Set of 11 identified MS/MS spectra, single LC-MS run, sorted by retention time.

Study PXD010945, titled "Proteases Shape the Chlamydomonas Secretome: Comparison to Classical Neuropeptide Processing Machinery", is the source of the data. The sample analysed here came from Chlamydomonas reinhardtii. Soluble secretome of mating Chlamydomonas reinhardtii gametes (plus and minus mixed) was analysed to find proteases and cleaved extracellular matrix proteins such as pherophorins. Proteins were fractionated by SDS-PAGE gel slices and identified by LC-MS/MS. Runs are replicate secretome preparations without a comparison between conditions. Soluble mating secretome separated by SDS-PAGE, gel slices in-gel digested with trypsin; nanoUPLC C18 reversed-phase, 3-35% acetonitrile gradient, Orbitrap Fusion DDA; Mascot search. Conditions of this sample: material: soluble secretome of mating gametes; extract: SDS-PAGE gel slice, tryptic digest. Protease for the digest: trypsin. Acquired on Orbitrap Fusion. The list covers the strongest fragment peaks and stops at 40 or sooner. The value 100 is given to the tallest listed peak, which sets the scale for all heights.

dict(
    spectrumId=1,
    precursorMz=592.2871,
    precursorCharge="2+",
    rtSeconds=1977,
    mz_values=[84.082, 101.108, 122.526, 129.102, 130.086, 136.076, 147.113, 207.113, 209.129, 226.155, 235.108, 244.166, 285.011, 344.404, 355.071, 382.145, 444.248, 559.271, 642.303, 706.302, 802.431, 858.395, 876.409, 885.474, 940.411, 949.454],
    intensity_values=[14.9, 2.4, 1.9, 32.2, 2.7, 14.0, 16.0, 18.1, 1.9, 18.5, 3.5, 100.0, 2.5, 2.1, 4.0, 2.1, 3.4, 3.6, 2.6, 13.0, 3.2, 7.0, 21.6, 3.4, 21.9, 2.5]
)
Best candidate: AYM(ox)DSLKDPK
Probability correct: 90%
Assignments: 84.08 -> Imm-K-NH3 | 101.11 -> Imm-K | 129.10 -> y1-H2O | 130.09 -> y1-NH3 | 136.08 -> Imm-Y | 147.11 -> y1 | 207.11 -> a2 | 226.16 -> y2-H2O | 235.11 -> b2 | 244.17 -> y2 | 382.15 -> b3 | 444.25 -> internal-DSLK | 802.43 -> y7 | 876.41 -> b8-CH4SO | 885.47 -> y8-CH4SO | 940.41 -> b8

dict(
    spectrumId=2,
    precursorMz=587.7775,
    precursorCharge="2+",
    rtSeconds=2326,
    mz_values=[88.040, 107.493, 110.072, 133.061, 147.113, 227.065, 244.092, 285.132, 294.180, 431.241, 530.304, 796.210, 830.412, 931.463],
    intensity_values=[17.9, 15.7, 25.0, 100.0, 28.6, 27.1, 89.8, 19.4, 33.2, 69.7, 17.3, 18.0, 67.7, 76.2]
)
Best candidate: DQTGNEVHFK
Probability correct: 99%
Assignments: 88.04 -> a1 | 110.07 -> Imm-H | 147.11 -> y1 | 227.07 -> b2-NH3 | 244.09 -> b2 | 285.13 -> internal-HF | 294.18 -> y2 | 431.24 -> y3 | 530.30 -> y4 | 830.41 -> y7 | 931.46 -> y8

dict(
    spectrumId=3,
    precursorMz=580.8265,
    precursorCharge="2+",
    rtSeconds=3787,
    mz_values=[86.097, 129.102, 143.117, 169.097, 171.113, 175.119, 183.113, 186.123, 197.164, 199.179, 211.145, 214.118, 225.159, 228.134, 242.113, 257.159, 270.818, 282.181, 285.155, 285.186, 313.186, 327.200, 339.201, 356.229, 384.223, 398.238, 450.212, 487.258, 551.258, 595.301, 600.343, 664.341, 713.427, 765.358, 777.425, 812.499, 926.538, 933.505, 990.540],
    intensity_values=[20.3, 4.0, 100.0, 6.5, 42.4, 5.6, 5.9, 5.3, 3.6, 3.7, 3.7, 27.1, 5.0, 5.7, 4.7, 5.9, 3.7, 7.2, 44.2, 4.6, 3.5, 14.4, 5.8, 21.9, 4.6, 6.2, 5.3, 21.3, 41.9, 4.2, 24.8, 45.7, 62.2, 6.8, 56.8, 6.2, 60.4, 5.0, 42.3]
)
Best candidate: AVGGVLITM(ox)QR
Probability correct: 99%
Assignments: 86.10 -> Imm-L/I | 143.12 -> a2 | 171.11 -> b2 | 175.12 -> y1 | 214.12 -> internal-VGG | 228.13 -> b3 | 257.16 -> a4 | 285.16 -> b4 | 313.19 -> internal-VGGV | 327.20 -> internal-GGVL | 356.23 -> a5 | 384.22 -> b5 | 450.21 -> y3 | 487.26 -> y9-NH3++ | 551.26 -> y4 | 600.34 -> y5-CH4SO | 664.34 -> y5 | 713.43 -> y6-CH4SO | 777.43 -> y6 | 812.50 -> y7-CH4SO | 926.54 -> y9-CH4SO | 933.51 -> y8 | 990.54 -> y9

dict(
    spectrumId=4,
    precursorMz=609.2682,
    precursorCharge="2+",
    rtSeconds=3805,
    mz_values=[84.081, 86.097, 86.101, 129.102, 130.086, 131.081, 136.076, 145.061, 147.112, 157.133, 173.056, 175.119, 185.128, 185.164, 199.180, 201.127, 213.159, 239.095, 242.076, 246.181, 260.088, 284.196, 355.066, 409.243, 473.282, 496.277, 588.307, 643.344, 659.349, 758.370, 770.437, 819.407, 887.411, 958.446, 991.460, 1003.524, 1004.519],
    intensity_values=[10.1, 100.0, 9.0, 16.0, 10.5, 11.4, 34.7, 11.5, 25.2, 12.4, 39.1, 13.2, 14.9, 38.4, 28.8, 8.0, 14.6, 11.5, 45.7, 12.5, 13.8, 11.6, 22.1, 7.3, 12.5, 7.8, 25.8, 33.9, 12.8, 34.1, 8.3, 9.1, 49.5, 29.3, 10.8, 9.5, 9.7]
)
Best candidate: DGSAEDFSYVK
Probability correct: 99%
Assignments: 84.08 -> Imm-K-NH3 | 129.10 -> y1-H2O | 130.09 -> y1-NH3 | 136.08 -> Imm-Y | 145.06 -> a2 | 147.11 -> y1 | 173.06 -> b2 | 242.08 -> b3-H2O | 246.18 -> y2 | 260.09 -> b3 | 409.24 -> y3 | 496.28 -> y4 | 643.34 -> y5 | 758.37 -> y6 | 887.41 -> y7 | 958.45 -> y8

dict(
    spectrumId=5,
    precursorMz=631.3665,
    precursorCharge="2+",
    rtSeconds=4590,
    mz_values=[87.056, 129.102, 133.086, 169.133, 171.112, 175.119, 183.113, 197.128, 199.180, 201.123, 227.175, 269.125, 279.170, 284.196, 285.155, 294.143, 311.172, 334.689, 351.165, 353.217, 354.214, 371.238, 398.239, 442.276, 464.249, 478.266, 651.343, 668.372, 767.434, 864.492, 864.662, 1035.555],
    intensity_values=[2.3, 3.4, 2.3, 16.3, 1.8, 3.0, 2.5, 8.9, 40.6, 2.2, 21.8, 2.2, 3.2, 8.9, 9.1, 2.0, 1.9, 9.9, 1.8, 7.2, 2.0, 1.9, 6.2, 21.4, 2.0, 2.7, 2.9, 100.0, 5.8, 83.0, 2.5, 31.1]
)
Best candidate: LLGNPVPEAPVR
Probability correct: 99%
Assignments: 87.06 -> Imm-N | 169.13 -> internal-PV-CO | 171.11 -> internal-LG | 175.12 -> y1 | 197.13 -> internal-PV | 199.18 -> a2 | 227.18 -> b2 | 269.13 -> internal-GNP | 284.20 -> b3 | 285.16 -> internal-LGN | 311.17 -> internal-NPV | 334.69 -> y6++ | 354.21 -> y3-NH3 | 371.24 -> y3 | 398.24 -> b4 | 442.28 -> y4 | 478.27 -> b5-NH3 | 651.34 -> y6-NH3 | 668.37 -> y6 | 767.43 -> y7 | 864.49 -> y8 | 1035.56 -> y10

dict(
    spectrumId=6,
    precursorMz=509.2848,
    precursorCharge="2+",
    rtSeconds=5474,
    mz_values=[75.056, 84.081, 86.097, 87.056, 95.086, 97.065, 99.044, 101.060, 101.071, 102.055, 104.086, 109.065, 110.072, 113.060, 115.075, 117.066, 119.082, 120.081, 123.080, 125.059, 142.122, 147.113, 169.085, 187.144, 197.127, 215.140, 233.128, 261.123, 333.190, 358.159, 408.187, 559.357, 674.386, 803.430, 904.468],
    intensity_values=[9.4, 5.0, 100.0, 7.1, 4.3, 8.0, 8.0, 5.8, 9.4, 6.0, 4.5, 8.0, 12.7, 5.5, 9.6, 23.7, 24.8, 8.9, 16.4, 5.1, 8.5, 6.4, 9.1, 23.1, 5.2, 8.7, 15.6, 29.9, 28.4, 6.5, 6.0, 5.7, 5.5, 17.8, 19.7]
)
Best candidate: LTEDLIWK
Probability correct: 99%
Assignments: 84.08 -> Imm-K-NH3 | 86.10 -> Imm-L/I | 102.06 -> Imm-E | 147.11 -> y1 | 187.14 -> a2 | 197.13 -> b2-H2O | 215.14 -> b2 | 333.19 -> y2 | 358.16 -> internal-EDL | 559.36 -> y4 | 674.39 -> y5 | 803.43 -> y6 | 904.47 -> y7

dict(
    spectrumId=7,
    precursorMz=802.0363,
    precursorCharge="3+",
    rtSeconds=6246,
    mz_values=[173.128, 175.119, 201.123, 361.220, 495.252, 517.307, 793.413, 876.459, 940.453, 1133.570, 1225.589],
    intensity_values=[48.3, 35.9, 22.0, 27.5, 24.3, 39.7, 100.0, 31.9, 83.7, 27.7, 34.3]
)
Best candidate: TVEETSNSM(ox)ALDGIM(ox)FEGVSVR
Probability correct: 90%
Assignments: 173.13 -> a2 | 175.12 -> y1 | 201.12 -> b2 | 361.22 -> y3 | 517.31 -> y5 | 793.41 -> y7 | 876.46 -> y8-CH4SO | 940.45 -> y8 | 1225.59 -> y11

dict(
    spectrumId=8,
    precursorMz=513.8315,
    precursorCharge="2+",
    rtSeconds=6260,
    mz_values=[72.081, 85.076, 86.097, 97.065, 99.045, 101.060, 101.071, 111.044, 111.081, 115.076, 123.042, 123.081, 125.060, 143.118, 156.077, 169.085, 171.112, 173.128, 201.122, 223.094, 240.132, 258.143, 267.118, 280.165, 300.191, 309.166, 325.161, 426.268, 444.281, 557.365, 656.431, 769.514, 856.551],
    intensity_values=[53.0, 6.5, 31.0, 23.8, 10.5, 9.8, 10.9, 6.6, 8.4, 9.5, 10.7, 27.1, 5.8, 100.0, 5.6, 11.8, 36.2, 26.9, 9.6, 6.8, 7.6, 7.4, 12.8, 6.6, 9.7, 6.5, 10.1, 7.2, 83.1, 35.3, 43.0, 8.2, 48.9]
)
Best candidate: AVSLVLPSLK
Probability correct: 99%
Assignments: 72.08 -> Imm-V | 86.10 -> Imm-L/I | 143.12 -> a2 | 171.11 -> b2 | 173.13 -> internal-SL-CO | 201.12 -> internal-SL | 240.13 -> b3-H2O | 258.14 -> b3 | 300.19 -> internal-VSL | 426.27 -> y4-H2O | 444.28 -> y4 | 557.37 -> y5 | 656.43 -> y6 | 769.51 -> y7 | 856.55 -> y8

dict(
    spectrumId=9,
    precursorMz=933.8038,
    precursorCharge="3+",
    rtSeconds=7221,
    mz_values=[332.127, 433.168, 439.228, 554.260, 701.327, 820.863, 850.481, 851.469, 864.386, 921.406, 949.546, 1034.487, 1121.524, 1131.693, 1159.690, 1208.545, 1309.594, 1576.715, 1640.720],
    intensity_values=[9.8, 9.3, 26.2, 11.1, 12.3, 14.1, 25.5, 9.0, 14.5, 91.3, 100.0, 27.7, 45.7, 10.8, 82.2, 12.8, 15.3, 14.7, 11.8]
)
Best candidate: VAALSITHGVPIPSM(ox)TSSLGYFDTYR
Probability correct: 90%
Assignments: 332.13 -> internal-PSM(ox) | 439.23 -> y3 | 554.26 -> y4 | 701.33 -> y5 | 820.86 -> y14++ | 850.48 -> b9 | 864.39 -> y6 | 921.41 -> y7 | 949.55 -> b10 | 1034.49 -> y8 | 1121.52 -> y9 | 1159.69 -> b12 | 1208.55 -> y10 | 1309.59 -> y11 | 1576.72 -> y14-CH4SO | 1640.72 -> y14

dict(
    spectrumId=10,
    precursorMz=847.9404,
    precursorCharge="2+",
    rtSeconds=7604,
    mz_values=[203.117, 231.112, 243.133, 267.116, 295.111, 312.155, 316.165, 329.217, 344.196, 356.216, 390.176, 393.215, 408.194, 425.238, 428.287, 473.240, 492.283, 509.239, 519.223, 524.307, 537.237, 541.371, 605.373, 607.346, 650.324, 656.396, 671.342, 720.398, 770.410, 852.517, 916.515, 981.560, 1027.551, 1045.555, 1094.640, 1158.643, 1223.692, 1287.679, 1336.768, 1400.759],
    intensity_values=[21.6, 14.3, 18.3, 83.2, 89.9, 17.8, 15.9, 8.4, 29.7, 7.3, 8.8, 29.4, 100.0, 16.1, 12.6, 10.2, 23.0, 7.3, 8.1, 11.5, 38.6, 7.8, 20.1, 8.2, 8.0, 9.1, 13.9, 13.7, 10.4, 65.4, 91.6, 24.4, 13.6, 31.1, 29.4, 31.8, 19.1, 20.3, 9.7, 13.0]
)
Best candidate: M(ox)FLELEPVDIVM(ox)VK
Probability correct: 99%
Assignments: 231.11 -> b2-CH4SO | 243.13 -> internal-LE | 267.12 -> a2 | 295.11 -> b2 | 312.16 -> internal-PVD | 329.22 -> y3-CH4SO | 344.20 -> b3-CH4SO | 356.22 -> internal-LEL | 393.22 -> y3 | 408.19 -> b3 | 425.24 -> internal-PVDI | 428.29 -> y4-CH4SO | 473.24 -> b4-CH4SO | 492.28 -> y4 | 509.24 -> a4 | 519.22 -> b4-H2O | 524.31 -> internal-PVDIV | 537.24 -> b4 | 541.37 -> y5-CH4SO | 605.37 -> y5 | 650.32 -> b5 | 656.40 -> y6-CH4SO | 671.34 -> internal-PVDIVM(ox) | 720.40 -> y6 | 852.52 -> y8-CH4SO | 916.52 -> y8 | 981.56 -> y9-CH4SO | 1027.55 -> y9-H2O | 1045.56 -> y9 | 1094.64 -> y10-CH4SO | 1158.64 -> y10 | 1223.69 -> y11-CH4SO | 1287.68 -> y11 | 1336.77 -> y12-CH4SO | 1400.76 -> y12

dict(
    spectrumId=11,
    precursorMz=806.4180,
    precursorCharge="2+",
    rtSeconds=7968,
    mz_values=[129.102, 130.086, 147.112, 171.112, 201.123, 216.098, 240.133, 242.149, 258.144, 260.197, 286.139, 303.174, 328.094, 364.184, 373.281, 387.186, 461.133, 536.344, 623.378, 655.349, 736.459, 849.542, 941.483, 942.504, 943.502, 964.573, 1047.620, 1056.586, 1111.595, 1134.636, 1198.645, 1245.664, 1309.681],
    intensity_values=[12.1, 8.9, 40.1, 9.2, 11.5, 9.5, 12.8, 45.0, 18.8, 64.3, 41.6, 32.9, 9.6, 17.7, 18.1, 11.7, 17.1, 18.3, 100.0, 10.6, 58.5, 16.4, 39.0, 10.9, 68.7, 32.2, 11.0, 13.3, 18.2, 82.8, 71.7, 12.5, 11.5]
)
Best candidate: GDIQSM(ox)DLISYILK
Probability correct: 99%
Assignments: 129.10 -> y1-H2O | 130.09 -> y1-NH3 | 147.11 -> y1 | 201.12 -> internal-IS | 216.10 -> internal-QS | 242.15 -> internal-IQ | 258.14 -> a3 | 260.20 -> y2 | 286.14 -> b3 | 364.18 -> internal-ISY | 373.28 -> y3 | 536.34 -> y4 | 623.38 -> y5 | 736.46 -> y6 | 849.54 -> y7 | 964.57 -> y8 | 1111.60 -> y9 | 1134.64 -> y10-CH4SO | 1198.65 -> y10 | 1309.68 -> y11-NH3